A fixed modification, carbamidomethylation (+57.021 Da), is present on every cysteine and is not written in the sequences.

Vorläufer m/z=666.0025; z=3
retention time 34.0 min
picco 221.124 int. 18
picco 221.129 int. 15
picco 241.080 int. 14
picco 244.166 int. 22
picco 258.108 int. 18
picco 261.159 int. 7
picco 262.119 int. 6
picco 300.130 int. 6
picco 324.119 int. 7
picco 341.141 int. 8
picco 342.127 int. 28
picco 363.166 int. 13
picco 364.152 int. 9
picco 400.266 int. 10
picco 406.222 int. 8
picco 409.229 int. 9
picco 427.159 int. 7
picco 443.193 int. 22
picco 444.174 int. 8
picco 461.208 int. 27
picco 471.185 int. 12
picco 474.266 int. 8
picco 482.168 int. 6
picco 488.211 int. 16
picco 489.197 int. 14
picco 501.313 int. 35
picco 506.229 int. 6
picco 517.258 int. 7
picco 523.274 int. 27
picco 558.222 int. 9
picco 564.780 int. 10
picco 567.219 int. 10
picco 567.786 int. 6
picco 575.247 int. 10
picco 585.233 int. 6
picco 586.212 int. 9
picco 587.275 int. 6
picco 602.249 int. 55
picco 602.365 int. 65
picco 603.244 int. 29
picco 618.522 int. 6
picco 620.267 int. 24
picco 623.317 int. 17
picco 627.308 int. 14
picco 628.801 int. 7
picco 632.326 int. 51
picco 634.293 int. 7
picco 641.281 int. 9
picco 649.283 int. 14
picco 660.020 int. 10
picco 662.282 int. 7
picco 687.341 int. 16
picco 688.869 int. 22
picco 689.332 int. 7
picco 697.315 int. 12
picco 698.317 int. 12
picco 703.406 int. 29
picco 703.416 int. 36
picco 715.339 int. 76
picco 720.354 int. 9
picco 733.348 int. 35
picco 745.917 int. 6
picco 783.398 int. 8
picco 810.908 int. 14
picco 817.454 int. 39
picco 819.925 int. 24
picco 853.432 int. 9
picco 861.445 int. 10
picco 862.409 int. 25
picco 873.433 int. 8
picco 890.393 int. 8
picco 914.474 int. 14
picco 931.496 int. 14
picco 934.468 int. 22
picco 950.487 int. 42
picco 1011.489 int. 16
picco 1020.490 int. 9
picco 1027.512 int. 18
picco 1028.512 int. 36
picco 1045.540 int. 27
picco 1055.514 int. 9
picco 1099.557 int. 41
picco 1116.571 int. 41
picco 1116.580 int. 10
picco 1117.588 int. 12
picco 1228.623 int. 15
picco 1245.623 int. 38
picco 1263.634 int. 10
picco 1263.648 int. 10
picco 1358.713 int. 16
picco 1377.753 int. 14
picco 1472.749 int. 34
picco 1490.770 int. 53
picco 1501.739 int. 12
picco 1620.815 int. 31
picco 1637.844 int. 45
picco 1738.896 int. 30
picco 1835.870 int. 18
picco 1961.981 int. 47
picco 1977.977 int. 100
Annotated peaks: y2 at 244.166, y3 at 400.266, y4 at 501.313, y5 at 602.365, y6 at 703.406, y7 at 817.454, y7^2+ at 409.229, y8 at 931.496, y9 at 1045.540, y9^2+ at 523.274, y10 at 1116.580, y11 at 1263.648, y11^2+ at 632.326, y12^2+ at 688.869, y13 at 1490.770, y14 at 1637.844, y15 at 1738.896, y16^2+ at 934.468, b2 at 258.108, b4 at 506.229, b5 at 620.267, b6 at 733.348, y8-NH3 at 914.474, y9-NH3 at 1028.512, y10-NH3 at 1099.557, y11-H2O at 1245.623, y11-H2O^2+ at 623.317, y12-H2O at 1358.713, y13-H2O at 1472.749, y14-NH3 at 1620.815, y14-NH3^2+ at 810.908, y15-NH3^2+ at 861.445, b2-NH3 at 241.080, b3-H2O at 341.141, b3-NH3 at 342.127, b4-H2O at 488.211, b4-NH3 at 489.197, b5-NH3 at 603.244, b6-H2O at 715.339, b7-H2O at 862.409, LF internal at 261.159, FN internal at 262.119, ANN internal at 300.130, TFN internal at 363.166, y10 isotope at 1117.588
Sequence: QETFNLFANNNTTTRPK
P(correct): 99%
Lower-ranked matches: none close
Modifications: none
Chemical formula: C86H134N26O29
Precursor error: +2.3 ppm
Matched intensity: 56%
Bond coverage: 15 of 16
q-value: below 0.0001
Source protein: TonB-dependent receptor (CCNA_03574, A0A0H3CDQ6)
Protein positions: 281-297
Taxon: Caulobacter vibrioides
Neutral mass: 1994.986 Da
Residues the ladder does not order: P16-K17

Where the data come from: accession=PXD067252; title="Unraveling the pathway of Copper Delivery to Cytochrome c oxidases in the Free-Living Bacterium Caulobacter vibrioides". The sample was prepared from Caulobacter vibrioides NA1000. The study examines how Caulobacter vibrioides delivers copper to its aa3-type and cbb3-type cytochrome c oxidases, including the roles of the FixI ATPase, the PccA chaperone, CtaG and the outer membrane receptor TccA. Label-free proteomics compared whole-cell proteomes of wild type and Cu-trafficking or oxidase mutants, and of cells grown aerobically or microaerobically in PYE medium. Sample details: strain: NA1000; material: whole cells. Protein digestion was performed with trypsin. Measurements were performed with timsTOF Pro as the instrument.